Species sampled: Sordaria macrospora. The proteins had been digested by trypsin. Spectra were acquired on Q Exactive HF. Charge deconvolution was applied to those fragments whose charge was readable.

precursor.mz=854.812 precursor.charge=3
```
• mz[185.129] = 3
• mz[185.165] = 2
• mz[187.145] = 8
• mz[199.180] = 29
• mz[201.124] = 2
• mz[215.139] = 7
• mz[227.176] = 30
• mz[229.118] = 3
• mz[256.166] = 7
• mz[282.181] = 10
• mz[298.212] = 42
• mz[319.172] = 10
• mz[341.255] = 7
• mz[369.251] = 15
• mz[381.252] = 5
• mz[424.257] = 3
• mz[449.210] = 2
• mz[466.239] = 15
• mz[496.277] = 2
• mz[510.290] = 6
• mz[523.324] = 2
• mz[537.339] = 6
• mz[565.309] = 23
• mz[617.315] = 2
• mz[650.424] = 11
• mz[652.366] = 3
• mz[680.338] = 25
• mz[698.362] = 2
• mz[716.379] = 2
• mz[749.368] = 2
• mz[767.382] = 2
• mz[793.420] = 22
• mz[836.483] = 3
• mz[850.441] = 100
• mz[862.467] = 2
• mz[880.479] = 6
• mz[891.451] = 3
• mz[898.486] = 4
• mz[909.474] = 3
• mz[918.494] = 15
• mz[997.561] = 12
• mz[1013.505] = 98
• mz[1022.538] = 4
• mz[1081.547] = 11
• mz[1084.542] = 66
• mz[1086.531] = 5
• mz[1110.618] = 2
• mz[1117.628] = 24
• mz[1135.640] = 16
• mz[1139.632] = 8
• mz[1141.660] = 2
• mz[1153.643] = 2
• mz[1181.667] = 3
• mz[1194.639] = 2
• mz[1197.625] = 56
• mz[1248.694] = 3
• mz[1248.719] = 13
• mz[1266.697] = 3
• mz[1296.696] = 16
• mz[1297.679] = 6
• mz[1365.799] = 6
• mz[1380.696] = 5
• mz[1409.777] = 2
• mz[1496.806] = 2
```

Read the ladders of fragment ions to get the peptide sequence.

The precursor ion (m/z 854.812, charge 3+) has a neutral mass of 2561.414 Da.

The y ions, taken from the C-terminus, build up from water plus a proton (19.018):
y ion 319.172: +300.154 = a gap that this step does not resolve
y ion 466.239: +147.067 = F
y ion 565.309: +99.070 = V
y ion 680.338: +115.029 = D
y ion 793.420: +113.082 = L/I
y ion 850.441: +57.021 = G
y ion 1013.505: +163.064 = Y
y ion 1084.542: +71.037 = A
y ion 1197.625: +113.083 = L/I
y ion 1296.696: +99.071 = V
y ion 1409.777: +113.081 = L/I
y ion 1496.806: +87.029 = S
Delta mass, final y ion to intact peptide (MH+): 1065.62 = a gap that this step does not resolve

b ladder, starting at 1.007 for a proton, read from the N-terminus:
b2 227.176: +226.169 = maybe L/I + L/I
b3 298.212: +71.036 = A
b4 369.251: +71.039 = A
b6 537.339: +168.088 = perhaps A + P (order unknown)
b7 650.424: +113.085 = L/I
b ion 1153.643: +503.219 = a gap that this step does not resolve
b ion 1365.799: +212.156 = perhaps L/I + V (order unknown)

Across the two ladders, b 650.424 to the complement of y 1496.806: 416.20 = a gap that this step does not resolve

Combined: <226.169>AA<168.088>L<416.20>SLVLAYGLDVF<300.154>. These steps give only the mass of each gap. I and L are not distinguished.

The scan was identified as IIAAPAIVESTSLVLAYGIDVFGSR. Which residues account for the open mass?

226.169 Da is II, whose residues add up to 226.168.
168.088 Da is PA, whose residues add up to 168.090.
416.20 Da is VEST, whose residues add up to 416.191.
300.154 Da is GSR, whose residues add up to 300.155.
Calculated mass 2561.410 Da; observed 2561.414 Da.

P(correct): 0.99
Annotated peaks:
319.172,y3
466.239,y4
565.309,y5
680.338,y6
793.420,y7
850.441,y8
1013.505,y9
1084.542,y10
1197.625,y11
1296.696,y12
1409.777,y13
1496.806,y14
227.176,b2
298.212,b3
369.251,b4
537.339,b6
650.424,b7
1153.643,b12
1365.799,b14
449.210,y4-NH3
1135.640,b12-H2O
1248.719,b13-H2O
199.180,a2
341.255,a4
185.129,int. IA
201.124,int. SL
229.118,int. VE
256.166,int. IAA
282.181,int. PAI
381.252,int. PAIV
510.290,int. PAIVE